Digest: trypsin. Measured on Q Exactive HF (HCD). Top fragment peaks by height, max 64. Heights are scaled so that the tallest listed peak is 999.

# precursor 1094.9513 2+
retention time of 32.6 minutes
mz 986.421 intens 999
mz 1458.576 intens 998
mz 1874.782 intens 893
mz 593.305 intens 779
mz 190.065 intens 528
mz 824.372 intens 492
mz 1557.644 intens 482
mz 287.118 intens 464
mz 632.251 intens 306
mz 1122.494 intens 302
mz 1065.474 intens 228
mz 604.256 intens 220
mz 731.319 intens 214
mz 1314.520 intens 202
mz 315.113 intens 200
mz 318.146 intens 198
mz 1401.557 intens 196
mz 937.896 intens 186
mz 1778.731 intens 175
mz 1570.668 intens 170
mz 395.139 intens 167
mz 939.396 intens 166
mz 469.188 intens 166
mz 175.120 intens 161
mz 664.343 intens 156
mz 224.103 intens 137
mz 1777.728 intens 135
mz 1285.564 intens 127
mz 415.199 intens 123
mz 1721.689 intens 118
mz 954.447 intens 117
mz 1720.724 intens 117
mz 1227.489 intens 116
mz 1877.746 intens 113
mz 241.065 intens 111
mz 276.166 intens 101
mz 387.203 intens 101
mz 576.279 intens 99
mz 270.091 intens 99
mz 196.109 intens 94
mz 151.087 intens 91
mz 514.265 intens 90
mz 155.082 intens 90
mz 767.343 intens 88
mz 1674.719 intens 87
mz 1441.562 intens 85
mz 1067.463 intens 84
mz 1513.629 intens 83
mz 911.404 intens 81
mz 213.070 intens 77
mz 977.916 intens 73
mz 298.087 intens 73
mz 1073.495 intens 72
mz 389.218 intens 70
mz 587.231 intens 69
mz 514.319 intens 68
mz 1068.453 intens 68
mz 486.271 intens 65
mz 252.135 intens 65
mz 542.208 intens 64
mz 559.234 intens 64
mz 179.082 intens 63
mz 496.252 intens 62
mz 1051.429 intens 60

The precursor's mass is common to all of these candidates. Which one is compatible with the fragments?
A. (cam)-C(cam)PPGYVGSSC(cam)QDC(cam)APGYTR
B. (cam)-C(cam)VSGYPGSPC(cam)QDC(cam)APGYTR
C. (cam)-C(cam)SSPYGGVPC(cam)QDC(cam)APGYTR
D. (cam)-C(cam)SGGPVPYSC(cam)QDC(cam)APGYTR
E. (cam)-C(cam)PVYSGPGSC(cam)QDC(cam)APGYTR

Final answer: A, (cam)-C(cam)PPGYVGSSC(cam)QDC(cam)APGYTR.

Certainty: probable, 90%
Assignments: y18²⁺ at 986.421; y13 at 1458.576; y17 at 1874.782; y5 at 593.305; a1 at 190.065; y7 at 824.372; y14 at 1557.644; a2 at 287.118; b5 at 632.251; a5 at 604.256; b6 at 731.319; y11 at 1314.520; b2 at 315.113; internal-PGY at 318.146; y12 at 1401.557; y17²⁺ at 937.896; y16 isotope at 1778.731; y8 at 939.396; b4 at 469.188; y1 at 175.120; y6 at 664.343; y16 at 1777.728; internal-PPGY at 415.199; y10 at 1227.489; y2 at 276.166; y5-NH3 at 576.279; internal-PPGYV at 514.265; internal-PG at 155.082; y9 at 1067.463; y18-NH3²⁺ at 977.916; internal-PPG at 252.135; y4 at 496.252